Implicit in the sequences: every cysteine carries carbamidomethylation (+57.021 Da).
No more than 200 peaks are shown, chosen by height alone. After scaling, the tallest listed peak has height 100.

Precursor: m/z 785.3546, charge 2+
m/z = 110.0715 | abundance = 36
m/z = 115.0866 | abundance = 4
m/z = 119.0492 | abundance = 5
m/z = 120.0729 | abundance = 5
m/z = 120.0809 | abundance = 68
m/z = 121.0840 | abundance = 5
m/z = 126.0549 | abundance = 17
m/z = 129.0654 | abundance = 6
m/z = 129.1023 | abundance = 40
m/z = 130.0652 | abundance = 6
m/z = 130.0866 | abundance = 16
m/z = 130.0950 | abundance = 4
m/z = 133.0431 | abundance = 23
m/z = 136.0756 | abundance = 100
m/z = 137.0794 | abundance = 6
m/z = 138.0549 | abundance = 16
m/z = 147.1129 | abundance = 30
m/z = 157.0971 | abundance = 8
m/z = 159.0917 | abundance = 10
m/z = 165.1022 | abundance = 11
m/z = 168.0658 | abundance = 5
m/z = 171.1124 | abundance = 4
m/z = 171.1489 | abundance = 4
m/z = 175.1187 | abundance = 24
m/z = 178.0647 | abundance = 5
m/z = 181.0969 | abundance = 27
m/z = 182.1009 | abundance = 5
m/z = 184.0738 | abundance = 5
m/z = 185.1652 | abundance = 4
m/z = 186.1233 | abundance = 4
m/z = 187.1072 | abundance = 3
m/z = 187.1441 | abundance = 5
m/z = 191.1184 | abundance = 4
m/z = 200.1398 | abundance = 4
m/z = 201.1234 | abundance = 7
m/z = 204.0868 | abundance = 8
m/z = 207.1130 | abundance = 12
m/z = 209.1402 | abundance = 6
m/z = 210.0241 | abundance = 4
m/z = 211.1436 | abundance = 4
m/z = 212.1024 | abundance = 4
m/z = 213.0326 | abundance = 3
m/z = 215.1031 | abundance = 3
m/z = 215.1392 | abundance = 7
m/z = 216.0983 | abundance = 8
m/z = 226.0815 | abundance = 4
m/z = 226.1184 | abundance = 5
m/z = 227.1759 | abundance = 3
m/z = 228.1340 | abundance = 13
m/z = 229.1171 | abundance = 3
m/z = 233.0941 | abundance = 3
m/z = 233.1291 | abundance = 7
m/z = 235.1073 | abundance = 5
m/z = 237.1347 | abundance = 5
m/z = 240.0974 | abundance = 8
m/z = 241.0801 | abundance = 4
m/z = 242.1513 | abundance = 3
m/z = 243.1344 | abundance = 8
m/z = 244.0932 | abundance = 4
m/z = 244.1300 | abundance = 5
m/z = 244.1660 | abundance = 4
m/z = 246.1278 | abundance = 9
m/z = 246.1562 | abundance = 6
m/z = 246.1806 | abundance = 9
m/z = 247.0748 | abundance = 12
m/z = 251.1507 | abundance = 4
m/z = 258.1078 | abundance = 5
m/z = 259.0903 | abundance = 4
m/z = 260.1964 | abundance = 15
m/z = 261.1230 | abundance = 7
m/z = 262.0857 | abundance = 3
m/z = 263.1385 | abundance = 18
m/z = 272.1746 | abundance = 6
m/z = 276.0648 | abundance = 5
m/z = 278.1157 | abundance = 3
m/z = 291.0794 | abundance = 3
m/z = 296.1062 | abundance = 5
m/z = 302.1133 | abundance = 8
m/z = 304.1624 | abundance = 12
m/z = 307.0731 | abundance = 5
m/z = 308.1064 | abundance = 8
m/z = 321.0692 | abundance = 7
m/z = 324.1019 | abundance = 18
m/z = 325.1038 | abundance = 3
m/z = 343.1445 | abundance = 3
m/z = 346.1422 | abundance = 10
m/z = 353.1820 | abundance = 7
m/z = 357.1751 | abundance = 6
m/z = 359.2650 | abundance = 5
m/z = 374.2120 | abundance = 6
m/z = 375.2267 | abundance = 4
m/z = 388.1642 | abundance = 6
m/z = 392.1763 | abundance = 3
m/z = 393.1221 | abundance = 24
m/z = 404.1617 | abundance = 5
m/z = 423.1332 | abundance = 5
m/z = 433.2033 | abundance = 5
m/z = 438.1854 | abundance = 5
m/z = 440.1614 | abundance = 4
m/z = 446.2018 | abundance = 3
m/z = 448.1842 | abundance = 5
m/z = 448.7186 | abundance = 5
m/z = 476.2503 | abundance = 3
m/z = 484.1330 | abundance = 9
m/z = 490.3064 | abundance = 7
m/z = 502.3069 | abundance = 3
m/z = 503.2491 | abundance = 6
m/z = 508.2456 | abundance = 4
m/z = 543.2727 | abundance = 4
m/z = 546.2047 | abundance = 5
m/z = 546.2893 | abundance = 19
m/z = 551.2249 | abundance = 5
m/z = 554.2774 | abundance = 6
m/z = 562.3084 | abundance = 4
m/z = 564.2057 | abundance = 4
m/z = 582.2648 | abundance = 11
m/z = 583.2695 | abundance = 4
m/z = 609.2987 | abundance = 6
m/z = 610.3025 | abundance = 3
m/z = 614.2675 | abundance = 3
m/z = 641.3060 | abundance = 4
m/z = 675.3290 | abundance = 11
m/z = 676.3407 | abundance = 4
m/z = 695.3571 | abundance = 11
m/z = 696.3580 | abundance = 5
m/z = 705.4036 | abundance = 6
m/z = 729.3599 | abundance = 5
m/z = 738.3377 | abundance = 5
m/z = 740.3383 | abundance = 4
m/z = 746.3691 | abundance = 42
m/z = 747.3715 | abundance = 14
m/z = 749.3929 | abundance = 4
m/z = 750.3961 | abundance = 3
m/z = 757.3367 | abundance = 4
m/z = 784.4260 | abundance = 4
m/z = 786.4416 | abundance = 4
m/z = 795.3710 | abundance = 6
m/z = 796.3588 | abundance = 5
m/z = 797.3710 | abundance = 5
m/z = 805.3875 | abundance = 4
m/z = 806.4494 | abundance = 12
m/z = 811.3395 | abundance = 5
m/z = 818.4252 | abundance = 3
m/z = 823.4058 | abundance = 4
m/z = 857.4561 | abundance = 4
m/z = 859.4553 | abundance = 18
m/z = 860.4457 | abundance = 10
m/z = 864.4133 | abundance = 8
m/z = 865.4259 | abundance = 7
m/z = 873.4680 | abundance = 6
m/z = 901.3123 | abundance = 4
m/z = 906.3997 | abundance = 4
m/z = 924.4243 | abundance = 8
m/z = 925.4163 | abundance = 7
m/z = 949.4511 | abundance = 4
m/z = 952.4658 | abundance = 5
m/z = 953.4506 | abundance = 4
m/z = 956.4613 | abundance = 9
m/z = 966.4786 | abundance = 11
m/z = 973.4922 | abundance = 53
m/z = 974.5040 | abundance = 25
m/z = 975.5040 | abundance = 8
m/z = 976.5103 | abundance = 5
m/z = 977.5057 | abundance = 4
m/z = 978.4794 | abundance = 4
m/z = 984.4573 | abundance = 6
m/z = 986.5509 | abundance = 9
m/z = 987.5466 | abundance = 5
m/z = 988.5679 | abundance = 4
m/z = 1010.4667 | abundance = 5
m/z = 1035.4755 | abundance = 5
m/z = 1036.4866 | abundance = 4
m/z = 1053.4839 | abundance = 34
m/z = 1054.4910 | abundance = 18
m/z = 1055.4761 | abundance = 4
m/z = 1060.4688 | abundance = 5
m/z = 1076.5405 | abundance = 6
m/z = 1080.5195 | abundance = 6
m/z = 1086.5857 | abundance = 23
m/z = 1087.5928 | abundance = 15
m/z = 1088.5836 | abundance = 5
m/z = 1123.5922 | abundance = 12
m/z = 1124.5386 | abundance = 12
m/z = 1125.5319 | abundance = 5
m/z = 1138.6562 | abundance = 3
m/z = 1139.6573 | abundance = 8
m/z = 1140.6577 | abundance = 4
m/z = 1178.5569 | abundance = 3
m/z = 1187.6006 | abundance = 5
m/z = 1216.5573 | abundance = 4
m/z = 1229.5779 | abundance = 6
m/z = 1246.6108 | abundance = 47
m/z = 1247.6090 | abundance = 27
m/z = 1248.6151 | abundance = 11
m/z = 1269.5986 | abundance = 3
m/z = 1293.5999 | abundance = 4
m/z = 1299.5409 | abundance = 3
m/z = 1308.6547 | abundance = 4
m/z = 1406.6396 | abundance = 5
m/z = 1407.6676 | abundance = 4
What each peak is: 133.0431 Imm-C(cam), 136.0756 Imm-Y, 137.0794 Imm-Y+i, 175.1187 y1, 296.1062 a2, 304.1624 y2, 324.1019 b2, 325.1038 b2+i, 388.1642 internal CIN, 433.2033 y3, 484.1330 b3, 546.2893 y4, 675.3290 y5, 746.3691 y6, 747.3715 y6+i, 859.4553 y7, 956.4613 y8-NH3, 973.4922 y8, 974.5040 y8+i, 975.5040 y8+2i, 976.5103 y8+3i, 1086.5857 y9, 1087.5928 y9+i, 1229.5779 y10-NH3, 1246.6108 y10, 1247.6090 y10+i, 1248.6151 y10+2i, 1406.6396 y11
Call: YCCINLAELEER, probability 0.99
PTMs: only the fixed ones | Calculated mass: 1568.6963 Da | Intensity explained: 31% | Cleavages seen: 11 of 11 | Precursor neutral mass: 1568.695 Da | Stretches of unproven order: none

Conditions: The sample comes from Ovis aries. Recorded for this sample: strain: hair sheep. Digestion enzyme: trypsin. Spectra from Q Exactive Plus.